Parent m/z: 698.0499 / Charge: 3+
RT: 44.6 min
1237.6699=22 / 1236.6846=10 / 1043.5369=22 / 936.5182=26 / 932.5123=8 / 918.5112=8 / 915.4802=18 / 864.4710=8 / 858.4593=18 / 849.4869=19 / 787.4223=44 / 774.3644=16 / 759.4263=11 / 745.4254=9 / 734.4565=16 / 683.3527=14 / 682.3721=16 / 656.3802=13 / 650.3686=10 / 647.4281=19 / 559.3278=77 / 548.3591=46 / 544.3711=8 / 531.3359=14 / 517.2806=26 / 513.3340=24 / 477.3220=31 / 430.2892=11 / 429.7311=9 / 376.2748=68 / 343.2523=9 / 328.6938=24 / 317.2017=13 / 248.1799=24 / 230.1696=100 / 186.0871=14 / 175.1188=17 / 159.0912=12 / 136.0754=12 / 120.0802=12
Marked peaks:
y1+	376.2748
y2+	477.3220
y3+	548.3591
y4+	647.4281
y5+	734.4565
y6+	849.4869
y7+	936.5182
b1+	317.2017
b2+	430.2892
b3+	559.3278
b4+	656.3802
b5+	787.4223
b6+	858.4593
b7+	915.4802
b8+	1043.5369
y7-H2O+	918.5112
a3+	531.3359
a5+	759.4263
int GQ	186.0871
whole tag	230.1696
Match: [+229.1629]-SLEPMAGQLSN[+0.9840]SVATK[+229.1629], 99%
Matched intensity: 67%
Backbone bonds with an ion: 15 of 15
Protein: Enhancer of mRNA-decapping protein 4 (EDC4, Q6P2E9)
Protein positions: 1058-1073
Order taken from the database: none

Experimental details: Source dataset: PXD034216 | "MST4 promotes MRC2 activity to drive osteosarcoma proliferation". The sample material stems from Homo sapiens. Recorded for this sample: strain: SaOS-2; material: osteosarcoma cells; tmt mix: MST4 overexpression and empty vector control, three replicates each. The proteins had been digested by trypsin. The instrument in this experiment was Orbitrap Fusion; ions were fragmented by HCD.